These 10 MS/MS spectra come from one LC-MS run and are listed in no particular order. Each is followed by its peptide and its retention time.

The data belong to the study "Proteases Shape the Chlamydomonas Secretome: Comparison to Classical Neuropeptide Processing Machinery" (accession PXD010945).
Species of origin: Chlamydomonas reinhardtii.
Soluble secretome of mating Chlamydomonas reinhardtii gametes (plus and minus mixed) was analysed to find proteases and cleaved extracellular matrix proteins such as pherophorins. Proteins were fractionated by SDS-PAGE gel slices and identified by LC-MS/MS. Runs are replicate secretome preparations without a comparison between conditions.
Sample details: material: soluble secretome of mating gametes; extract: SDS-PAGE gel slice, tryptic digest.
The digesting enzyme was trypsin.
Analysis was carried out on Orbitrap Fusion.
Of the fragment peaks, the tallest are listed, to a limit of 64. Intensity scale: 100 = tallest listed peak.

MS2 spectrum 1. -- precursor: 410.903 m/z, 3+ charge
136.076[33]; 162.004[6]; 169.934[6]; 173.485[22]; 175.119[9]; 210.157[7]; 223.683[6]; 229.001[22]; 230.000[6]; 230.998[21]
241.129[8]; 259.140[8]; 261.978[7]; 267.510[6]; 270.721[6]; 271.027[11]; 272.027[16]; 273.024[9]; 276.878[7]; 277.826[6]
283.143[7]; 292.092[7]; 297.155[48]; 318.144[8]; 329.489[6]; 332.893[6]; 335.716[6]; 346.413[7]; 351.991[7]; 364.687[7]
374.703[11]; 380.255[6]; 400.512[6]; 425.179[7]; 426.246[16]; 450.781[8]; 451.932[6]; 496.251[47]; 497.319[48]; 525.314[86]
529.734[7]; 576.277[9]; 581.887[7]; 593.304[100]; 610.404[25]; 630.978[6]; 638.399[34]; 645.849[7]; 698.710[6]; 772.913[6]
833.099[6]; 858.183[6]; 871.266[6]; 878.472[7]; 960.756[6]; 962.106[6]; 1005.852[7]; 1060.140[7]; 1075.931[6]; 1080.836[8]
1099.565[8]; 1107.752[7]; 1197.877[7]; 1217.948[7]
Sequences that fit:
1. TRPAVLPGYTR	confident, 99%
Annotated peaks: 175.119 y1, 496.251 y4, 593.304 y5, 297.155 y5++, 426.246 b4, 525.314 b5, 638.399 b6, 259.140 y2-NH3, 576.277 y5-NH3, 241.129 b2-NH3, 497.319 a5, 610.404 a6, 318.144 int. PGY, 136.076 immonium Y
RT: 48.6 min

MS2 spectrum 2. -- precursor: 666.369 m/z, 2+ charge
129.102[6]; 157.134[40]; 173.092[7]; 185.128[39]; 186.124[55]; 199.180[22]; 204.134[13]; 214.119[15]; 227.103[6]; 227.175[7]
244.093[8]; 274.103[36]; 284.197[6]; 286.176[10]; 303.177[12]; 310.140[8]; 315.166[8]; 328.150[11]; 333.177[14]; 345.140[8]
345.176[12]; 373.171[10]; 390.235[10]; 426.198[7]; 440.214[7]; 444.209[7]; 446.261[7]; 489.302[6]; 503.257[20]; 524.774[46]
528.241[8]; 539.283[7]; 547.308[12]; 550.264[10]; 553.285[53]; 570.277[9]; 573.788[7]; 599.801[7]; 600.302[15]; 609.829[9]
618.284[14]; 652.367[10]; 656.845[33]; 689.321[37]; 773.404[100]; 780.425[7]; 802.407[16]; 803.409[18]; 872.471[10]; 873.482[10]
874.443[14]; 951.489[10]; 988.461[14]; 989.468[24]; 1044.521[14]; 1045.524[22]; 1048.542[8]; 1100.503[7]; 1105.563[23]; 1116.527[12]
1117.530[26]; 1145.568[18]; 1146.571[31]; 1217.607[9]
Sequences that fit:
1. ILGPGNQYVTAAK	confident, 99%
Annotated peaks: 390.235 y4, 489.302 y5, 652.367 y6, 780.425 y7, 951.489 y9, 1048.542 y10, 524.774 y10++, 1105.563 y11, 553.285 y11++, 609.829 y12++, 227.175 b2, 284.197 b3, 129.102 y1-H2O, 199.180 a2
RT: 58.3 min

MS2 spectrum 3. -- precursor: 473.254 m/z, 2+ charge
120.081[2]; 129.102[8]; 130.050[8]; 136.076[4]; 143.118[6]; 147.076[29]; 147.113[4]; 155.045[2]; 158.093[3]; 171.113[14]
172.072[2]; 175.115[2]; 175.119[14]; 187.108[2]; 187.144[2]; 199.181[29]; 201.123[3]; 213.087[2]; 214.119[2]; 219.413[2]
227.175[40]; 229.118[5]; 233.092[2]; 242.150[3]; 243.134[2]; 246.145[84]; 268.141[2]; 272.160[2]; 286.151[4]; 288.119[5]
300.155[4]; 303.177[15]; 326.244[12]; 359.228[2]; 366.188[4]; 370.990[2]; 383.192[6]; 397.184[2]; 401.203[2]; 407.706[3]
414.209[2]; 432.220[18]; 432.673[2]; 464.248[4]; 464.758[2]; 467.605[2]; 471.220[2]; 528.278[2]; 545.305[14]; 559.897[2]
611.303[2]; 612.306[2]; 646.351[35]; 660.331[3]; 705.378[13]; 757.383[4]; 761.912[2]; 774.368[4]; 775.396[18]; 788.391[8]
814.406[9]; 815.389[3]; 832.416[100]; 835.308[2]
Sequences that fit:
1. VAETLQER	fairly confident, 95%
Annotated peaks: 175.119 y1, 432.220 y3, 545.305 y4, 646.351 y5, 775.396 y6, 171.113 b2, 300.155 b3, 401.203 b4, 158.093 y1-NH3, 286.151 y2-H2O, 414.209 y3-H2O, 528.278 y4-NH3, 757.383 y6-H2O, 383.192 b4-H2O, 143.118 a2, 272.160 a3, 464.248 precursor-H2O++
RT: 34.7 min

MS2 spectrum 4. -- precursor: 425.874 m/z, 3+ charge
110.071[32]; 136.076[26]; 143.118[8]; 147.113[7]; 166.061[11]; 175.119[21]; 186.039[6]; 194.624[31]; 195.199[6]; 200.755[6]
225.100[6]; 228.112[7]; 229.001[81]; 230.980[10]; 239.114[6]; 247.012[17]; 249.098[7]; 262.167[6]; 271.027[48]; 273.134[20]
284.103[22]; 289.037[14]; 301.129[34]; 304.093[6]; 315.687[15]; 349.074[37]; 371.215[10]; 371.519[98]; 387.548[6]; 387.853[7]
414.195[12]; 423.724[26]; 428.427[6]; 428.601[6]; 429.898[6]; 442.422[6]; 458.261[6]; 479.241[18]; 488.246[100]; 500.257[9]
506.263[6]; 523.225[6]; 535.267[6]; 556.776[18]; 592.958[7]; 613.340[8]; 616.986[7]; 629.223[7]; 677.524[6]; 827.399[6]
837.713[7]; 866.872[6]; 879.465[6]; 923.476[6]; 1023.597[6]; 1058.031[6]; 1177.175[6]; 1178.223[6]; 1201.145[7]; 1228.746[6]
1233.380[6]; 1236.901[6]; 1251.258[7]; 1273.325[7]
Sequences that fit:
1. YHESELEGRR	confident, 99%
Annotated peaks: 175.119 y1, 194.624 y3++, 315.687 y5++, 423.724 y7++, 488.246 y8++, 556.776 y9++, 371.519 y9+++, 301.129 b2, 371.215 y3-NH3, 500.257 y4-NH3, 613.340 y5-NH3, 479.241 y8-H2O++, 273.134 a2, 110.071 immonium H, 136.076 immonium Y
RT: 20.0 min

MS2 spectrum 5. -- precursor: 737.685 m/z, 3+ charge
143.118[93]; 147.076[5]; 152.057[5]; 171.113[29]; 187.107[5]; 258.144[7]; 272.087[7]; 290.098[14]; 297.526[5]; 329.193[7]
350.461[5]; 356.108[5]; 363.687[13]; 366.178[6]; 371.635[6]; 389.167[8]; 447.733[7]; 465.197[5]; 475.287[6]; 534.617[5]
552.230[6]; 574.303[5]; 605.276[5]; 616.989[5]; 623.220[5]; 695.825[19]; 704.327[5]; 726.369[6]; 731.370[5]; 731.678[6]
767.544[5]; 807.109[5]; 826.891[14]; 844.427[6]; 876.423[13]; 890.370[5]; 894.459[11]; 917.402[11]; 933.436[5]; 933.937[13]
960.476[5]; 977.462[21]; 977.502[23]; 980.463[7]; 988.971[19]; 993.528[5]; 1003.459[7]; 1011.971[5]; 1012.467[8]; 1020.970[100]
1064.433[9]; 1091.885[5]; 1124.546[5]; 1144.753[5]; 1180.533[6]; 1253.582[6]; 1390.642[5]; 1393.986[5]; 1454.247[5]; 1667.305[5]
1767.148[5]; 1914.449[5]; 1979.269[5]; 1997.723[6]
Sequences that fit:
1. AVSSDVYVHEM[Oxidation]PGGQYTNLK	confident, 99%
Annotated peaks: 475.287 y4, 977.502 y9, 1124.546 y10, 1253.582 y11, 1390.642 y12, 695.825 y12++, 826.891 y14++, 876.423 y15++, 933.937 y16++, 977.462 y17++, 1020.970 y18++, 171.113 b2, 258.144 b3, 960.476 y9-NH3, 844.427 y15-CH4SO++, 988.971 y18-CH4SO++, 1011.971 y18-H2O++, 704.327 b7-H2O, 143.118 a2, 731.678 precursor-H2O+++, 187.107 int. VS, 272.087 int. SSD-H2O, 290.098 int. SSD, 366.178 int. VHE, 389.167 int. VSSD, 465.197 int. SDVY, 1012.467 y18-H2O++ iso1
RT: 61.5 min

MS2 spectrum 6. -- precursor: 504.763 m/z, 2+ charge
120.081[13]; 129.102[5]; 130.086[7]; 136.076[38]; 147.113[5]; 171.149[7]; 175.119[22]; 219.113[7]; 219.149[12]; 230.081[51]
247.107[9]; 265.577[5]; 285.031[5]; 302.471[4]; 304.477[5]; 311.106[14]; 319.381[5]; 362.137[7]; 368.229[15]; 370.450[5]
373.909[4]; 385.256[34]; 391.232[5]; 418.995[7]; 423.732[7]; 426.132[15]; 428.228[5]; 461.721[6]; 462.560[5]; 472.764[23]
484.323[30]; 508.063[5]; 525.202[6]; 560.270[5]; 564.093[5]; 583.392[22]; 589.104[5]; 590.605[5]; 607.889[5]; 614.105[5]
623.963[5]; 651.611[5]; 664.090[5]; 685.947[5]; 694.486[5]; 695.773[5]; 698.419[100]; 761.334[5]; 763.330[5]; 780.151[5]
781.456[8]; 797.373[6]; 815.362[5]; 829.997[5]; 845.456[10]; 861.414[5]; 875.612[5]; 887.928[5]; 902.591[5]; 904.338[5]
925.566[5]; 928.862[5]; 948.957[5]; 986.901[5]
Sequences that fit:
1. YM[Oxidation]DVVPIR	confident, 99%
Annotated peaks: 175.119 y1, 385.256 y3, 484.323 y4, 583.392 y5, 698.419 y6, 845.456 y7, 311.106 b2, 426.132 b3, 525.202 b4, 368.229 y3-NH3, 781.456 y7-CH4SO, 247.107 b2-CH4SO, 362.137 b3-CH4SO, 560.270 b5-CH4SO, 472.764 precursor-CH4SO++, 136.076 immonium Y
RT: 58.6 min

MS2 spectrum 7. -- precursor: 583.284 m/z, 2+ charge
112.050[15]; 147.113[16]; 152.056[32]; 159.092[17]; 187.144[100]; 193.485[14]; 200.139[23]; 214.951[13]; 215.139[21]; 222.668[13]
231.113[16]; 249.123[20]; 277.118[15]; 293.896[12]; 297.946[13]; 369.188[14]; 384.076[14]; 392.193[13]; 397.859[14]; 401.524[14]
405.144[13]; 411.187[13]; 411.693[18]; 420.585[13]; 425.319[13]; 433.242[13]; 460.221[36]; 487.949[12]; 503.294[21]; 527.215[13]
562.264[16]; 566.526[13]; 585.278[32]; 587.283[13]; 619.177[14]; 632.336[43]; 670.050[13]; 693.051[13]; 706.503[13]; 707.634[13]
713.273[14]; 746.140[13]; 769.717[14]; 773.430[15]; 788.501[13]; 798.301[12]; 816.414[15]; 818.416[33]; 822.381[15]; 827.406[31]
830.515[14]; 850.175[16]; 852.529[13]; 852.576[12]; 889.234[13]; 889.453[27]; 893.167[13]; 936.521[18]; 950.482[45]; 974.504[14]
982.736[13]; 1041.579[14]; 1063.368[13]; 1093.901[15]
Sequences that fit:
1. EFAWESQLR	confident, 99%
Annotated peaks: 503.294 y4, 632.336 y5, 818.416 y6, 889.453 y7, 277.118 b2, 249.123 a2, 159.092 immonium W
RT: 83.5 min

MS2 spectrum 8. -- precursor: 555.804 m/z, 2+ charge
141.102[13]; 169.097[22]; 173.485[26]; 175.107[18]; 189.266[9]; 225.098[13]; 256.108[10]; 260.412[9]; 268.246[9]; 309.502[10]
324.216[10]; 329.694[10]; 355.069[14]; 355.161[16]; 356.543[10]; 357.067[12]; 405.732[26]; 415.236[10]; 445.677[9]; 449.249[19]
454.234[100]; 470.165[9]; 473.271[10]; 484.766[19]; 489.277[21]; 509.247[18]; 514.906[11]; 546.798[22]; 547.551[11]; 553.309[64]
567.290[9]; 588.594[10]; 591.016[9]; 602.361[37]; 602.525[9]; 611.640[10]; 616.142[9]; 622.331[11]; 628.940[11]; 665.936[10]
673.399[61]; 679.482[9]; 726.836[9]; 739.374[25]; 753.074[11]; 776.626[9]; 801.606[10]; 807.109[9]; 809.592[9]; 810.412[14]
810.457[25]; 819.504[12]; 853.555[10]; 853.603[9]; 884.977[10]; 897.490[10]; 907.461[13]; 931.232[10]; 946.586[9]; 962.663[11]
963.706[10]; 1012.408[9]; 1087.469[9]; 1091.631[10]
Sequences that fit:
1. AAASHALGGVTR	confident, 99%
Annotated peaks: 489.277 y5, 602.361 y6, 673.399 y7, 810.457 y8, 405.732 y8++, 897.490 y9, 449.249 y9++, 484.766 y10++, 509.247 b6, 622.331 b7, 546.798 precursor-H2O++
RT: 28.3 min

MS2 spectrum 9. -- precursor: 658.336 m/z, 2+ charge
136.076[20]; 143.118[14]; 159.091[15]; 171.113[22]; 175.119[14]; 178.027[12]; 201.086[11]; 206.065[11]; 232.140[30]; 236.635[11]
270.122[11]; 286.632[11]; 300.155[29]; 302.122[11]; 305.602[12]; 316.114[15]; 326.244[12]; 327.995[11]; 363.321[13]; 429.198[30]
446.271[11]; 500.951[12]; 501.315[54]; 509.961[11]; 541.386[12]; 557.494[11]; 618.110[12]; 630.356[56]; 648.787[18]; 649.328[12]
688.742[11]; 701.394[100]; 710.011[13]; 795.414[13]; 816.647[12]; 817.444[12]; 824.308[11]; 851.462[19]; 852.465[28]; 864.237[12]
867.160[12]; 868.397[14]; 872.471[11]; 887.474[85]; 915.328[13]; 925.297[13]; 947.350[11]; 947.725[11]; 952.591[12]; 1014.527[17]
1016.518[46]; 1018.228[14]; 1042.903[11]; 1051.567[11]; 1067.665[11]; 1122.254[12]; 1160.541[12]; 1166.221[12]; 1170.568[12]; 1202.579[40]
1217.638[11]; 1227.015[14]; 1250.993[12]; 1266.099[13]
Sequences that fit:
1. IGEEWAEGLVGR	confident, 99%
Annotated peaks: 175.119 y1, 232.140 y2, 501.315 y5, 630.356 y6, 701.394 y7, 887.474 y8, 1016.518 y9, 1202.579 y11, 171.113 b2, 300.155 b3, 429.198 b4, 143.118 a2, 649.328 precursor-H2O++, 201.086 int. AE, 316.114 int. GEE, 159.091 immonium W
RT: 89.6 min

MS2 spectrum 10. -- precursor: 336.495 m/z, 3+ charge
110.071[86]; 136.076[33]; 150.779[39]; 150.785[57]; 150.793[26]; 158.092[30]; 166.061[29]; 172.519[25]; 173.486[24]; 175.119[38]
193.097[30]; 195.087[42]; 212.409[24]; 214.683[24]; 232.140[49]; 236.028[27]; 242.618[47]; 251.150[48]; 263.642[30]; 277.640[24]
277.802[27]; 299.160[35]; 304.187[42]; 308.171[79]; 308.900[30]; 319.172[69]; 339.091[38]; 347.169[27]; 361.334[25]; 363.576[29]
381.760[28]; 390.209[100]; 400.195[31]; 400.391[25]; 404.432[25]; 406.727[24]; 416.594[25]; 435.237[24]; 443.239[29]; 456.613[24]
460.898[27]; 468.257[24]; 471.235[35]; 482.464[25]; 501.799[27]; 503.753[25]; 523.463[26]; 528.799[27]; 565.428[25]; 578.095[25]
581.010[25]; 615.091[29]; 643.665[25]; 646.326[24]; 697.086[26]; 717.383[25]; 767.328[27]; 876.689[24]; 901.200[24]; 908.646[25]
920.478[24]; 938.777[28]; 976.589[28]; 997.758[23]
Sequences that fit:
1. LHGYM[Oxidation]ASGR	confident, 99%
Annotated peaks: 175.119 y1, 232.140 y2, 319.172 y3, 390.209 y4, 251.150 b2, 308.171 b3, 471.235 b4, 158.092 y1-NH3, 443.239 a4, 110.071 immonium H, 136.076 immonium Y
RT: 16.5 min